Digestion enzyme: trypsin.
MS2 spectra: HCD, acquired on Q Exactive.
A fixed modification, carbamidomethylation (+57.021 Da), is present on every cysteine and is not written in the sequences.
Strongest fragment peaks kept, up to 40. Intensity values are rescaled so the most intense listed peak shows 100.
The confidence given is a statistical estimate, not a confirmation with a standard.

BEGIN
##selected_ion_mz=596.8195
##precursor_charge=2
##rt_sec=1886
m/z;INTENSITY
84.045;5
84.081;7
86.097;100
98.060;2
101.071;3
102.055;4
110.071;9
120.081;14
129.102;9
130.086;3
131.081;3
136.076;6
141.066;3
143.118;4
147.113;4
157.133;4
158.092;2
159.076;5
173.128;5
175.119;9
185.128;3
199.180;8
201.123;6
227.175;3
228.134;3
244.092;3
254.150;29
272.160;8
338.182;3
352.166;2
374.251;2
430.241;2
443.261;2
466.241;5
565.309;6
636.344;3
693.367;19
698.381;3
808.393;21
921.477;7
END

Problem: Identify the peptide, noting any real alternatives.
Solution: ASLLDGAVQYR (confident)

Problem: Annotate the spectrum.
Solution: imm(Q-NH3) (84.045), imm(L/I) (86.097), imm(Q) (101.071), a2 (131.081), imm(Y) (136.076), b2-H2O (141.066), y1-NH3 (158.092), b2 (159.076), int. SL-CO (173.128), y1 (175.119), int. LL-CO (199.180), int. SL (201.123), int. LL (227.175), int. VQ (228.134), int. DGA (244.092), b3-H2O (254.150), b3 (272.160), y2 (338.182), y3 (466.241), y4 (565.309), y5 (636.344), y6 (693.367), y7 (808.393), y8 (921.477)